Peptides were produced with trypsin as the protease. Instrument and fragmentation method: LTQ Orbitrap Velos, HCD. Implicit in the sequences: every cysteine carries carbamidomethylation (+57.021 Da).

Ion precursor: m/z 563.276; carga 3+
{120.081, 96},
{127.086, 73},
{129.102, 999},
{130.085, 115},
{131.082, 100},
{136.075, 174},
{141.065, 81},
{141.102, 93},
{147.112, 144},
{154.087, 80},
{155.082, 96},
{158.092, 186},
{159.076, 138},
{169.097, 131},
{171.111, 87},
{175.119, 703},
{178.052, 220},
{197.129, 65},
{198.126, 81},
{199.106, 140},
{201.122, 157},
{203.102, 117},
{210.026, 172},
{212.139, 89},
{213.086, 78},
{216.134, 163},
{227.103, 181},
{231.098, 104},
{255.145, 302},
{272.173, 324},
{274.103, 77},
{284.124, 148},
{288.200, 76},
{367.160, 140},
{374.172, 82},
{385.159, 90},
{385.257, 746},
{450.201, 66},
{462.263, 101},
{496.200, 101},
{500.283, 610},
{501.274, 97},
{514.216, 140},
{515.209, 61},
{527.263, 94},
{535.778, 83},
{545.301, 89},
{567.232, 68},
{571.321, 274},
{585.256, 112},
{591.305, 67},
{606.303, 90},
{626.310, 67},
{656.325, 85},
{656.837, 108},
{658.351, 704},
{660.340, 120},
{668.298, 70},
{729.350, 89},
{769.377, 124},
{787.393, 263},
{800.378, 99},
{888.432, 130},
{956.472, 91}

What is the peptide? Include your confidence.
SKPEGTEATESADLPR
Confidence: 98%

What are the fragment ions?
y(1) = 175.119; y(2) = 272.173; y(3) = 385.257; y(4) = 500.283; y(5) = 571.321; y(6) = 658.351; y(7) = 787.393; y(8) = 888.432; b(2) = 216.134; b(7) = 729.350; b(8) = 800.378; y(1)-NH3 = 158.092; y(2)-NH3 = 255.145; y(7)-H2O = 769.377; b(2)-H2O = 198.126; b(2)-NH3 = 199.106; GT-CO internal = 131.082; GT-H2O internal = 141.065; GT internal = 159.076; TE-CO internal = 203.102; TE-H2O internal = 213.086; PE internal = 227.103; TE internal = 231.098; SAD internal = 274.103; PEG internal = 284.124; PEGTE internal = 514.216; PEGTEA internal = 585.256